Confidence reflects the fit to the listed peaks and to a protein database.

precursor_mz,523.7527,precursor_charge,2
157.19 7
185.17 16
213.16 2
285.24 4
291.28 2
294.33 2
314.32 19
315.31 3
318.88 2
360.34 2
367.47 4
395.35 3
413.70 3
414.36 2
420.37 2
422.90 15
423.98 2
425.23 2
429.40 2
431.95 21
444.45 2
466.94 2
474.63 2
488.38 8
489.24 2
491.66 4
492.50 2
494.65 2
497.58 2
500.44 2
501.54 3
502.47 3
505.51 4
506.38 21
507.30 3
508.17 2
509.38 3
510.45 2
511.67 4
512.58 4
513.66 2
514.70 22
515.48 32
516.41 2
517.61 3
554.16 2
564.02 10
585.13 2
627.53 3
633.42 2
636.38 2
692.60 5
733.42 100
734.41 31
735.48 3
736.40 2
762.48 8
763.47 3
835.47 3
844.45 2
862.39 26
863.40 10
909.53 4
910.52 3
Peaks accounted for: 291.28 is y3, 420.37 is y4, 636.38 is y6, 733.42 is y7, 862.39 is y8, 431.95 is y8 2+, 488.38 is y9 2+, 185.17 is b2, 314.32 is b3, 627.53 is b6, 844.45 is y8-H2O, 422.90 is y8-H2O 2+, 157.19 is a2, 514.70 is parent-H2O 2+, 734.41 is y7 iso1, 863.40 is y8 iso1
Sequence: ALEPTDESGK
ID confidence: 0.99
Close rivals: none close
Molecular formula: C43H71N11O19; Precursor error: -1.8 ppm; Bonds covered: 6 of 9; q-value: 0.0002; Measured neutral mass: 1045.491 Da

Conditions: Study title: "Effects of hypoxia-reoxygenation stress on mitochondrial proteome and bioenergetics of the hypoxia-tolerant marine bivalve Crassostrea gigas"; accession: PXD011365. The sample was taken from Magallana gigas. Conditions of this sample: material: gill mitochondria; extract: phosphoprotein-enriched mitochondrial proteins. Proteins were proteolysed with trypsin. Expect fragment mass errors of up to 0.5 m/z.